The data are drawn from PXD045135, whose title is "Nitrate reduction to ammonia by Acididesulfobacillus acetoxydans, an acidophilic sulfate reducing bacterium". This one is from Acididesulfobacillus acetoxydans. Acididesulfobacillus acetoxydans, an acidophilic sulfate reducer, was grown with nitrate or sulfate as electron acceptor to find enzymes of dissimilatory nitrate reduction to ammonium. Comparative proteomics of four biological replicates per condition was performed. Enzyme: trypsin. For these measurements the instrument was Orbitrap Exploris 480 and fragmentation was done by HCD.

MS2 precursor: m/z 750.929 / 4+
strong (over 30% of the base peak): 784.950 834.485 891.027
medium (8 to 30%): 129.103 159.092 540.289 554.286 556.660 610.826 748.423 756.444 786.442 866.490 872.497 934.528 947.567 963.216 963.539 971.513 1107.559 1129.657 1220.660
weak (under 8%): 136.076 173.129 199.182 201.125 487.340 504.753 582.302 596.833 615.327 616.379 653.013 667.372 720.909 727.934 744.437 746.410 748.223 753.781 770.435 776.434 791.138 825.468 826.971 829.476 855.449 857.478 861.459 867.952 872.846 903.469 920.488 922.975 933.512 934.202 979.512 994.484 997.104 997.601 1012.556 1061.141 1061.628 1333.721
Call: LSWQDIHQVILVGGSTRVPAVQEAIRK, probability 99%
Chemical formula: C134H222N40O38 | Intensity explained: 66% | Backbone bonds with an ion: 17 of 26 | Protein's organism: Acididesulfobacillus acetoxydans | Order not fixed by the main ion series: W3-Q4, S15-T16, R17-V21, A24-K27
Peak identities: 129.103: y1-H2O, 159.092: W immonium, 173.129: a2, 201.125: b2, 487.340: y4, 504.753: b8²⁺, 554.286: b9²⁺, 556.660: y16³⁺, 610.826: b10²⁺, 616.379: y5, 667.372: b11²⁺, 727.934: y13²⁺, 744.437: y6, 746.410: p-H2O⁴⁺, 756.444: y14²⁺, 776.434: y15-NH3²⁺, 784.950: y15²⁺, 791.138: y22³⁺, 825.468: y16-H2O²⁺, 829.476: y23³⁺, 834.485: y16²⁺, 867.952: b16²⁺, 891.027: y17²⁺, 934.202: y25³⁺, 947.567: y18²⁺, 963.216: y26³⁺, 997.104: y19²⁺, 997.601: y19²⁺ isotope, 1061.141: y20²⁺, 1107.559: b9, 1129.657: y21²⁺, 1220.660: b10, 1333.721: b11